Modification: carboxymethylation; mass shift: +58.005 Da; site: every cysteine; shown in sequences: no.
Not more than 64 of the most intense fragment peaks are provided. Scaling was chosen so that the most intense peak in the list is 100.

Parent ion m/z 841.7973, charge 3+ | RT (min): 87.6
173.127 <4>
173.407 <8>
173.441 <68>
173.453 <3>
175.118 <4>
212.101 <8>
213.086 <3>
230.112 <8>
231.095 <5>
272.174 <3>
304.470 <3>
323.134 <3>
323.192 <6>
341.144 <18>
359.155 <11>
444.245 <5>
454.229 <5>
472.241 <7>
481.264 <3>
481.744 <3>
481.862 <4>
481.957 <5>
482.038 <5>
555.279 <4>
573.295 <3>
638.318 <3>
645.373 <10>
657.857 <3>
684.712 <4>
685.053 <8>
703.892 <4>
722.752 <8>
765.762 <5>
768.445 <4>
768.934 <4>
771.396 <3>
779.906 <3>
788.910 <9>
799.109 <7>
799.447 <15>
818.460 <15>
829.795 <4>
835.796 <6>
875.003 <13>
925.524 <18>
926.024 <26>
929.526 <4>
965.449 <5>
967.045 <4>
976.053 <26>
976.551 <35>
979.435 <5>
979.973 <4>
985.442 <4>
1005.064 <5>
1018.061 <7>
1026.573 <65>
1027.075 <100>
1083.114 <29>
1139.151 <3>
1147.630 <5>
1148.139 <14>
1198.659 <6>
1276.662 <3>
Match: GATEITTTITKLSFVTVDSNLRR
Confidence: fairly high, 90%
Modifications: none | Precursor error: -0.1 ppm | Matched intensity: 68% | Bonds covered: 11 of 22 | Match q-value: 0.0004 | From protein: Alpha-2-macroglobulin (A2M, Q7SIH1)
Assigned peaks:
173.127 <4> <unassigned>
173.407 <8> <unassigned>
173.441 <68> <unassigned>
173.453 <3> <unassigned>
175.118 <4> <y1>
212.101 <8> <b3-H2O>
213.086 <3> <internal-TE-H2O>
230.112 <8> <b3>
231.095 <5> <internal-TE>
272.174 <3> <unassigned>
304.470 <3> <unassigned>
323.134 <3> <unassigned>
323.192 <6> <y5^2+>
341.144 <18> <b4-H2O>
359.155 <11> <b4>
444.245 <5> <a5>
454.229 <5> <b5-H2O>
472.241 <7> <b5>
481.264 <3> <unassigned>
481.744 <3> <unassigned>
481.862 <4> <unassigned>
481.957 <5> <unassigned>
482.038 <5> <unassigned>
555.279 <4> <b6-H2O>
573.295 <3> <unassigned>
638.318 <3> <unassigned>
645.373 <10> <y5>
657.857 <3> <unassigned>
684.712 <4> <unassigned>
685.053 <8> <unassigned>
703.892 <4> <y12^2+>
722.752 <8> <unassigned>
765.762 <5> <unassigned>
768.445 <4> <unassigned>
768.934 <4> <unassigned>
771.396 <3> <unassigned>
779.906 <3> <unassigned>
788.910 <9> <unassigned>
799.109 <7> <y21^3+>
799.447 <15> <y21^3+ M+1>
818.460 <15> <y14^2+>
829.795 <4> <unassigned>
835.796 <6> <p-H2O^3+>
875.003 <13> <y15^2+>
925.524 <18> <y16^2+>
926.024 <26> <y16^2+ M+1>
929.526 <4> <unassigned>
965.449 <5> <unassigned>
967.045 <4> <y17-H2O^2+>
976.053 <26> <y17^2+>
976.551 <35> <y17^2+ M+1>
979.435 <5> <unassigned>
979.973 <4> <unassigned>
985.442 <4> <unassigned>
1005.064 <5> <unassigned>
1018.061 <7> <y18-NH3^2+>
1026.573 <65> <y18^2+>
1027.075 <100> <y18^2+ M+1>
1083.114 <29> <y19^2+>
1139.151 <3> <unassigned>
1147.630 <5> <y20^2+>
1148.139 <14> <unassigned>
1198.659 <6> <unassigned>
1276.662 <3> <y11-NH3>

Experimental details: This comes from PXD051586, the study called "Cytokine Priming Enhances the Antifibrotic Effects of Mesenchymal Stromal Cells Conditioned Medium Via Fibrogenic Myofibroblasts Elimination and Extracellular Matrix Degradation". The sample was sourced from Homo sapiens. Sample details: strain: adipose-derived mesenchymal stromal cells; material: conditioned medium; treatment: none (resting); extract: proteins retained on 3 kDa filter. Digestion was done with trypsin. MS used: Orbitrap Fusion.